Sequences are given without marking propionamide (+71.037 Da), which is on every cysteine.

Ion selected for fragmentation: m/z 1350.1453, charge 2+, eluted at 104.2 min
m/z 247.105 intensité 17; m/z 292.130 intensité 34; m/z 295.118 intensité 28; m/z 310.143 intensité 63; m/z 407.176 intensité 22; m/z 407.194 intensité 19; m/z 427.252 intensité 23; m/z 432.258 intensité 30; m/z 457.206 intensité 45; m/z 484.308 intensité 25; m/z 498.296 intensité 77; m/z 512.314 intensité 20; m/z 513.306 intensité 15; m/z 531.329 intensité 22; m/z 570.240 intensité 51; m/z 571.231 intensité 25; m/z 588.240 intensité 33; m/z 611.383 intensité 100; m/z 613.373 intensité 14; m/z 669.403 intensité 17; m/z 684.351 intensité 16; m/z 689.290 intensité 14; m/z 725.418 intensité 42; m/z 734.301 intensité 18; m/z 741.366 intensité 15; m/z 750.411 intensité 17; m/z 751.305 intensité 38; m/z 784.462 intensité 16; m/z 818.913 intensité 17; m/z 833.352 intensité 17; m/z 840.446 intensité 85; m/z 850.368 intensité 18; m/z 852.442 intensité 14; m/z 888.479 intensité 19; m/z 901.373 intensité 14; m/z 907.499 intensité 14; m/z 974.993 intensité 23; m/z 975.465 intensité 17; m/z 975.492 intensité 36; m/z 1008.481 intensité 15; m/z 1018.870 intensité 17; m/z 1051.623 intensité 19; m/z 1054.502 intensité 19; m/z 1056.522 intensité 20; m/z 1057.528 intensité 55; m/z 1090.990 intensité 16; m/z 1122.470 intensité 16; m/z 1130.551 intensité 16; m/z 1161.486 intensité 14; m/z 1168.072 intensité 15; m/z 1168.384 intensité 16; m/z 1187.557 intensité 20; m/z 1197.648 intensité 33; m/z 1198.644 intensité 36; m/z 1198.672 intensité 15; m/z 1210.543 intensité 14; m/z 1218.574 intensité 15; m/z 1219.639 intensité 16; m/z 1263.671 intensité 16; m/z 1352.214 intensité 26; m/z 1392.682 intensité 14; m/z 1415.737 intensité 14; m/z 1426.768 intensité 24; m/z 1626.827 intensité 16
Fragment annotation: y2+ +QY 310.143 | y3+ +F 457.206 | y4+ +M 588.240 | y5+ +Y 751.305 | y6+ +V 850.368 | b4+ 427.252 | b5+ +A 498.296 | b6+ +I 611.383 | b7+ +N 725.418 | b8+ +D 840.446 | b11+ +PFI 1197.648 | y2-H2O+ 292.130 | y4-H2O+ 570.240 | y4-NH3+ 571.231 | y6-NH3+ 833.352 | int(MFQ) 407.176 | b11+ iso1 1198.644
What it could be:
  VDIVAINDPFIDLNYM(+15.99)VYMFQY: confident
Chemical formula: C127H183N25O36S2
Monoisotopic mass: 2698.2699 Da
Explained intensity: 46%
Cleavages seen: 11 of 21
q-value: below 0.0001
Protein: Glyceraldehyde-3-phosphate dehydrogenase (GAPDH, P04406)
Location: 28-49
Residues the ladder does not order: V1-V4, P9-I11, D12-M16, Q21-Y22

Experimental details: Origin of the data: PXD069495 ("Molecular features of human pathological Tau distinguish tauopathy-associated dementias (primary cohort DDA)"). In terms of species, the sample is from Homo sapiens. Sample details: material: cerebral cortex; clinical group: chronic traumatic encephalopathy; extract: sarkosyl-insoluble fraction. Peptides were produced with trypsin as the protease. Acquisition instrument: timsTOF Pro.